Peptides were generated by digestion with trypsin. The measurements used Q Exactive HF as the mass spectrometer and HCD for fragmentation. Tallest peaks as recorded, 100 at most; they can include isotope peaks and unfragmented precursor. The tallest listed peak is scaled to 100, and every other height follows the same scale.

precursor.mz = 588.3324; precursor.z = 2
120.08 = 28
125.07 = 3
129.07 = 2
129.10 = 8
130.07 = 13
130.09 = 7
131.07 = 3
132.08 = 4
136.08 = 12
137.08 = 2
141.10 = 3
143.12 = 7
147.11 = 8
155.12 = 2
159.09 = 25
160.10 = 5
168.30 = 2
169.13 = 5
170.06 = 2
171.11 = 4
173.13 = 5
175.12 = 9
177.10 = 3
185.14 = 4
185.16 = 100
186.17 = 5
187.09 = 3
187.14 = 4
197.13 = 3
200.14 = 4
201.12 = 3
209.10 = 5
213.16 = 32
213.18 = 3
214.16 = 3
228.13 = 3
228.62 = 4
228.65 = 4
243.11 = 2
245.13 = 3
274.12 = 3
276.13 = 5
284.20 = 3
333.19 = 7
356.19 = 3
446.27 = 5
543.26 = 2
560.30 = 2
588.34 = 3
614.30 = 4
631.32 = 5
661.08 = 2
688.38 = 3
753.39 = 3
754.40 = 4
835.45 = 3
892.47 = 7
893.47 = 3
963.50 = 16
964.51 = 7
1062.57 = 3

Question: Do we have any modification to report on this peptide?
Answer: No modification to report.

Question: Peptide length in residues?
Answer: It contains 10 residues.

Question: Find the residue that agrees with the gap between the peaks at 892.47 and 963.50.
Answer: Peak-to-peak difference 71.03; matches alanine (A), residue mass 71.04.

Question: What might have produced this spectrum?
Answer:
1. IVAGFQNLWK (very high, 99%)

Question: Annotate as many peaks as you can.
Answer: 147.11 y1; 333.19 y2; 446.27 y3; 688.38 y5; 835.45 y6; 892.47 y7; 963.50 y8; 1062.57 y9; 213.16 b2; 284.20 b3; 129.10 y1-H2O; 130.09 y1-NH3; 185.16 a2; 129.07 int AG; 143.12 int VA-CO; 171.11 int VA; 200.14 int NL-CO; 228.13 int NL; 243.11 int QN; 276.13 int FQ; 356.19 int QNL; 120.08 immonium F; 159.09 immonium W; 160.10 immonium W M+1; 186.17 a2 M+1; 214.16 b2 M+1; 893.47 y7 M+1; 964.51 y8 M+1

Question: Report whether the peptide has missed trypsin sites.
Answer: No site was missed.

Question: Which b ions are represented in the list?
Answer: b2 and b3.